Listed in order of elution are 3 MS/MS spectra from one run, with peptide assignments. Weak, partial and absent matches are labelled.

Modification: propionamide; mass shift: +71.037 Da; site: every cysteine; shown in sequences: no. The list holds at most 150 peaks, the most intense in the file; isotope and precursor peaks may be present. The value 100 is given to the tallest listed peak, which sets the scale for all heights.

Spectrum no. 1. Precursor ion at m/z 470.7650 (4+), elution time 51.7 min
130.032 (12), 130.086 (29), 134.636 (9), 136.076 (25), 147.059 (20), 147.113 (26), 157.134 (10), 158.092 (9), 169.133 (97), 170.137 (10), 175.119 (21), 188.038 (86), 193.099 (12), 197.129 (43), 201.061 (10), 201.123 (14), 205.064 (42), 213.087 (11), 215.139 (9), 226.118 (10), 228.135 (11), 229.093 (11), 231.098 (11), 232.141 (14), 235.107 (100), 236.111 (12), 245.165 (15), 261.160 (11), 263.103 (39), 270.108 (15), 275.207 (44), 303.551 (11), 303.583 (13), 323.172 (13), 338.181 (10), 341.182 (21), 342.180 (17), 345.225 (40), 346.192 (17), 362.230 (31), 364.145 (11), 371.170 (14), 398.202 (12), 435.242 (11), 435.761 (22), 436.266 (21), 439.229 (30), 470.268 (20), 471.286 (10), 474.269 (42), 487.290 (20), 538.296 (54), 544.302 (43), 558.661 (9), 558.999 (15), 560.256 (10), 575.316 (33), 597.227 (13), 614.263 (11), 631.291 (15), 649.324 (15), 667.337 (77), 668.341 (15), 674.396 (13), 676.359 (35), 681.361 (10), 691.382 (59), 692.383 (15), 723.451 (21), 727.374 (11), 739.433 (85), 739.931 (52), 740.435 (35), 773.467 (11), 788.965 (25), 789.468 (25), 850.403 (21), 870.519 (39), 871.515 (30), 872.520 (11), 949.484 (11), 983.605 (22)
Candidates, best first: {"GM[Oxidation]PVTARVVFIFGPDKK selected as M+2": "99%"}
PTMs: oxidation on M2
Monoisotopic mass: 1877.0233 Da
Matched intensity: 29%
Protein match: Peroxiredoxin-6 (PRDX6, O77834)
Observed mass: 1879.031 Da (M+2 peak)
Assigned peaks: y1-NH3 = 130.086, y1 = 147.113, b2 = 205.064, GPD internal = 270.108, y2 = 275.207, PDK internal = 341.182, y6^2+ = 346.192, GPDK internal = 398.202, y4 = 487.290, y5 = 544.302, y15^3+ = 558.661, y15^3+ isotope = 558.999, y6 = 691.382, y6 isotope = 692.383, y13^2+ = 739.433, y13^2+ isotope = 739.931, y13^2+ 2nd isotope = 740.435, y14^2+ = 788.965, y14^2+ isotope = 789.468

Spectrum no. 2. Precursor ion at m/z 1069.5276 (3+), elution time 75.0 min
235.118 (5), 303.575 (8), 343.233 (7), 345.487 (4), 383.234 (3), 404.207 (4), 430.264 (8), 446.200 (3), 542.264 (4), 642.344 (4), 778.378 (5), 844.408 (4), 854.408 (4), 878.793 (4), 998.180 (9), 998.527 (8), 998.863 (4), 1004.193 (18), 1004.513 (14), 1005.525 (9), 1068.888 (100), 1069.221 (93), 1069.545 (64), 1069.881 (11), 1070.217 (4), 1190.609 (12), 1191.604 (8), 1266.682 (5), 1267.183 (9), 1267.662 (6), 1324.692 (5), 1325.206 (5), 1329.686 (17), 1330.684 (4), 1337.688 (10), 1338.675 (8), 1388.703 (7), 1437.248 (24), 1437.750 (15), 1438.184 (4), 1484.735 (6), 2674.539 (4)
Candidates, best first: {"QGPTQKQIDASSFTMTFFGQGFSQGVSPVK selected as M+1": "60%"}
Observed mass: 3205.561 Da (M+1 peak)
Assigned peaks: y3 = 343.233, y4 = 430.264, y12 = 1190.609, y12 isotope = 1191.604, y13 = 1337.688, b13 = 1388.703, y14 = 1484.735

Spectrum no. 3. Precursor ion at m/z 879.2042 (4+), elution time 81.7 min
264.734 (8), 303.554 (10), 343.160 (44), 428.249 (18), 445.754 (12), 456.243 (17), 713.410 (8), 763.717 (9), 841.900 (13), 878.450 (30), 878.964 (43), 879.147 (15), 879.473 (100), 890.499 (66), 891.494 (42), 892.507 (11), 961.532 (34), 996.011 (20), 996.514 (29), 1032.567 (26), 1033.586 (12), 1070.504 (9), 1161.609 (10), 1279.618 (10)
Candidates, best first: {"LDNLPQFCGPHIDVISLGM[Oxidation]LTQAAPALDFSLK selected as M+2": "40%", "LDNLPQFCGPHIDVISLGM[Oxidation]LTQ[Deamidated]AAPALDFSLK selected as M+1": "15%"}
Either deamidation, or the instrument picked a heavier isotope.
Observed mass: 3512.788 Da (M+2 peak)
Assigned peaks (best match): b3 = 343.160, a4 = 428.249, y8^2+ = 445.754, b4 = 456.243, y8 = 890.499, y8 isotope = 891.494, y9 = 961.532, b18^2+ = 996.011, b18^2+ isotope = 996.514, y10 = 1032.567

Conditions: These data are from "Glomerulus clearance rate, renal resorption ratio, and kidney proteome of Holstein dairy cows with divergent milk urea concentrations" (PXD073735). The biological source of the sample is Bos taurus. Experimental condition: strain: German Holstein; material: kidney cortex and medulla; medium: total mixed ration, 15% crude protein. Digest: trypsin. The instrument in this experiment was Q Exactive HF.